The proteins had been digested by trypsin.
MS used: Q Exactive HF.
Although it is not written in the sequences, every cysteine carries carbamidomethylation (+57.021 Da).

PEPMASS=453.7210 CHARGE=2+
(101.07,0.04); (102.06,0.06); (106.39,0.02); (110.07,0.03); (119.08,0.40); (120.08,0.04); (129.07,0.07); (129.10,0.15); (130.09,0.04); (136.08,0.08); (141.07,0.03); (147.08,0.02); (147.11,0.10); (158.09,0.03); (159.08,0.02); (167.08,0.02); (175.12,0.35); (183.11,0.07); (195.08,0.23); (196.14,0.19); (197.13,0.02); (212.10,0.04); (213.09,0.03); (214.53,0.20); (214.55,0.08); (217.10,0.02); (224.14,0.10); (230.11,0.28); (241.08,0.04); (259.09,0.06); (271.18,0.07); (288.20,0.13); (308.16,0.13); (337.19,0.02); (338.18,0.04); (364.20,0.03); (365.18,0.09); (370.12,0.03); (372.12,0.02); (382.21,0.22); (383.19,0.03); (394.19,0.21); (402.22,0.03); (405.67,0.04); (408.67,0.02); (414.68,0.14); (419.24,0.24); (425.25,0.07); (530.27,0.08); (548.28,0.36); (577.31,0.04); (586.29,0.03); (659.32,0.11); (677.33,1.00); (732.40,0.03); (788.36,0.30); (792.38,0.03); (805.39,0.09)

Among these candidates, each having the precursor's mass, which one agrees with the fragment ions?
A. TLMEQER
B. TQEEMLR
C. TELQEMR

B - TQEEMLR. Tally of matched b and y ions: 2 for A, 7 for B and 2 for C.

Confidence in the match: secure, 99%
What each peak is:
- 101.07: immonium Q
- 102.06: immonium E
- 158.09: y1-17
- 175.12: y1
- 212.10: b2-18
- 213.09: b2-17
- 230.11: b2
- 241.08: int(EE-18)
- 259.09: int(EE)
- 271.18: y2-17
- 288.20: y2
- 394.19: y6-18^2
- 402.22: y3-17
- 419.24: y3
- 530.27: y4-18
- 548.28: y4
- 659.32: y5-18
- 677.33: y5
- 788.36: y6-17
- 805.39: y6